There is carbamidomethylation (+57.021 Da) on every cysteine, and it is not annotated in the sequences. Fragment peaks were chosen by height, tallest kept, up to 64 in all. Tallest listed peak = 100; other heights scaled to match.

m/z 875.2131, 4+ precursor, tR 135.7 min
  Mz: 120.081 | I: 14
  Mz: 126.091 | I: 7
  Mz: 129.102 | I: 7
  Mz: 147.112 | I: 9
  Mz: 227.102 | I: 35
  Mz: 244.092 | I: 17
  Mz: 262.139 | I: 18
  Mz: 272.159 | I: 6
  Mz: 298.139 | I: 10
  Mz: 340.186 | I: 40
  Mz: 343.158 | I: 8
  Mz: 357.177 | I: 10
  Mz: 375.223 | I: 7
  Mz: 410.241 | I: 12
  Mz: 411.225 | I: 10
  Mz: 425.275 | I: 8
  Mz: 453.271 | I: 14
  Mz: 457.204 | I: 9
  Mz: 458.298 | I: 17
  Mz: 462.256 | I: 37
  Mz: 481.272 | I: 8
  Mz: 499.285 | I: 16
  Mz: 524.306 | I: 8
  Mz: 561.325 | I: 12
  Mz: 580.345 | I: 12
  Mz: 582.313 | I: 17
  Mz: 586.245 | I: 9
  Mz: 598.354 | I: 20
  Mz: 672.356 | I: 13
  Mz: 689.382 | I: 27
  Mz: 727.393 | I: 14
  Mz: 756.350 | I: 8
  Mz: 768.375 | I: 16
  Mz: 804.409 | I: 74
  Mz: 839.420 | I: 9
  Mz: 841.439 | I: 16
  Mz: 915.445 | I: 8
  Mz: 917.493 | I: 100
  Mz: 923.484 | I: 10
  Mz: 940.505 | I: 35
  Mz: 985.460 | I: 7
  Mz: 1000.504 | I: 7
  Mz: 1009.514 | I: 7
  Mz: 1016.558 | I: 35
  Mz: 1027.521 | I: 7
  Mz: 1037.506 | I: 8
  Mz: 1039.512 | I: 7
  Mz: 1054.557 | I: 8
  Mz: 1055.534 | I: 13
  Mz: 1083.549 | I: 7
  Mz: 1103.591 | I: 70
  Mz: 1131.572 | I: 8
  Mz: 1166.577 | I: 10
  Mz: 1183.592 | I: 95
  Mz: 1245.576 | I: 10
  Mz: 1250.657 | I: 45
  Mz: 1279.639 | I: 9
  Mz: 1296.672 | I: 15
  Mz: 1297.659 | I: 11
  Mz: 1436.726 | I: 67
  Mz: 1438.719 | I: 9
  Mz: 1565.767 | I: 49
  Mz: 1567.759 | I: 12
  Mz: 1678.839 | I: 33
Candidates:
1. GVTK[+42.0106]AVENVNEIIAPEIIEGEFSVLDQVSIDK [moderate]
2. [+42.0106]-GVTKAVENVNEIIAPEIIEGEFSVLDQVSIDK [very weak]
Positional isomers that this scan does not fully resolve.
Measured neutral mass: 3496.823 Da
Marked peaks (best match): {"immonium F": 120.081, "immonium K(ac)-NH3": 126.091, "a2": 129.102, "y1": 147.112, "internal-PE": 227.102, "internal-EN": 244.092, "y2": 262.139, "y5-H2O++": 272.159, "internal-APE": 298.139, "internal-PEI": 340.186, "internal-VEN": 343.158, "internal-NEI": 357.177, "y3": 375.223, "b4-H2O": 410.241, "b4-NH3": 411.225, "internal-PEII": 453.271, "internal-ENVN": 457.204, "y4": 462.256, "b5-H2O": 481.272, "b5": 499.285, "y5": 561.325, "b6-H2O": 580.345, "internal-PEIIE": 582.313, "b6": 598.354, "y6-NH3": 672.356, "y6": 689.382, "b7": 727.393, "y7": 804.409, "b8": 841.439, "y8": 917.493, "b9-NH3": 923.484, "b9": 940.505, "y18-H2O++": 1000.504, "y18++": 1009.514, "y9": 1016.558, "b10": 1054.557, "y10": 1103.591, "b11-NH3": 1166.577, "b11": 1183.592, "y11": 1250.657, "b12-NH3": 1279.639, "b12": 1296.672, "y13": 1436.726, "y14": 1565.767, "y15": 1678.839}

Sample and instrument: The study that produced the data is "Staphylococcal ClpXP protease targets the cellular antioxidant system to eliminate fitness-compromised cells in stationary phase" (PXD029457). Species: Staphylococcus aureus. Cleavage enzyme: trypsin. Acquisition instrument: Orbitrap Fusion Lumos.